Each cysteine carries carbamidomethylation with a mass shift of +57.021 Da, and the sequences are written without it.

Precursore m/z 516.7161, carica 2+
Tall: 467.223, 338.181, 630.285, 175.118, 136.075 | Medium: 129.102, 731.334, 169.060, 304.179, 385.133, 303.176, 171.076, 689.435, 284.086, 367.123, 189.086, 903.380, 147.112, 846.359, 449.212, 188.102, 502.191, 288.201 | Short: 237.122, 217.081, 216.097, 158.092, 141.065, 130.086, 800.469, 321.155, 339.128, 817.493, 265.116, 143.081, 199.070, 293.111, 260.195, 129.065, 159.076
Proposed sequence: EGDTYEYR
Posterior probability: 0.99
Runners-up: none found
Formula: C44H61N11O18; Theoretical neutral mass: 1031.4196 Da; Precursor error: -1.9 ppm; Share of listed intensity explained: 67%; Organism: Mus musculus; Precursor neutral mass: 1031.418 Da
Peak identities: y3 = 467.223; y2 = 338.181; y4 = 630.285; y1 = 175.118; immonium Y = 136.075; y5 = 731.334; b2-H2O = 169.060; b4-H2O = 385.133; b3-H2O = 284.086; int. DT-CO = 189.086; y7 = 903.380; y6 = 846.359; y3-H2O = 449.212; int. TY-CO = 237.122; int. DT = 217.081; y1-NH3 = 158.092; y2-NH3 = 321.155; int. TY = 265.116; int. DT-H2O = 199.070; int. YE = 293.111; a2 = 159.076

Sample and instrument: Sampled organism(s): Mus musculus. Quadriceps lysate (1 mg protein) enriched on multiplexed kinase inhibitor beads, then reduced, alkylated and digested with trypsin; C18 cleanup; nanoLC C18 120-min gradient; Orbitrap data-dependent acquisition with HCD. Sample details: strain: C57BL/6J; material: quadriceps muscle; extract: multiplexed kinase inhibitor bead enrichment. Proteins were subjected to digestion with trypsin. MS2 spectra: HCD, acquired on Q Exactive HF.